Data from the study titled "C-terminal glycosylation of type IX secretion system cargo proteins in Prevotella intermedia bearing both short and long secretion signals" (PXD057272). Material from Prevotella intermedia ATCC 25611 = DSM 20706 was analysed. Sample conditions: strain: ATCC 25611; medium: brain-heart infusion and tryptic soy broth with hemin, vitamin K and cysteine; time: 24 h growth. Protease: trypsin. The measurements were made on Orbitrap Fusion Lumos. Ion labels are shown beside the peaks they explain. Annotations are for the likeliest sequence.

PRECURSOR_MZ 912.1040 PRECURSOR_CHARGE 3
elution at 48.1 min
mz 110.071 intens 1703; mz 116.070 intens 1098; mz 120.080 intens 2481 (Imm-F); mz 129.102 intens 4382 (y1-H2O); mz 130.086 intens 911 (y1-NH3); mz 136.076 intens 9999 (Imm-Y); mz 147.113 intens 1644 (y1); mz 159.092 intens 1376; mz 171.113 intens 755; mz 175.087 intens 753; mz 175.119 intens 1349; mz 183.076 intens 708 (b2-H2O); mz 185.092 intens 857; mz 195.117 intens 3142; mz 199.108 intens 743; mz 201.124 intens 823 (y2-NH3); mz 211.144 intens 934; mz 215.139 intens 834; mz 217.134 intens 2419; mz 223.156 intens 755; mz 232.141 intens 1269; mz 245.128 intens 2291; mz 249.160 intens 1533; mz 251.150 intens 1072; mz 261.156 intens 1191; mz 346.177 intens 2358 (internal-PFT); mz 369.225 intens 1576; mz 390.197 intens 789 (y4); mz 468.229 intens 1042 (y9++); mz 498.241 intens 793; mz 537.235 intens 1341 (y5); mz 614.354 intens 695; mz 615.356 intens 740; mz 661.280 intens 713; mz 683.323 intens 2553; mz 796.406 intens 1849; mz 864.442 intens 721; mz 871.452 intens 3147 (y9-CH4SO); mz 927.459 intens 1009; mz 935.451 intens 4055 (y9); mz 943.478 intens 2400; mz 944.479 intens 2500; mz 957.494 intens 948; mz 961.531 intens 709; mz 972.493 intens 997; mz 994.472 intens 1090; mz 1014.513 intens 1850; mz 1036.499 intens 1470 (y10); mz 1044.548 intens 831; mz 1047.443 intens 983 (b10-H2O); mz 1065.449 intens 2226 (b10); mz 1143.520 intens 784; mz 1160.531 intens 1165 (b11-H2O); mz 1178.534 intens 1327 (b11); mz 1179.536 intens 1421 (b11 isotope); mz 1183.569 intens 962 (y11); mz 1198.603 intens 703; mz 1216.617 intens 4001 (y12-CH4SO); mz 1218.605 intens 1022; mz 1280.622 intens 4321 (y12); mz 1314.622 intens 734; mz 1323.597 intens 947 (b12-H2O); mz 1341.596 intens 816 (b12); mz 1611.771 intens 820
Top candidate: [+42.0106]-ASDGKTNYEGLYIPFTPTSIM[+15.9949]DGAK, probability 35%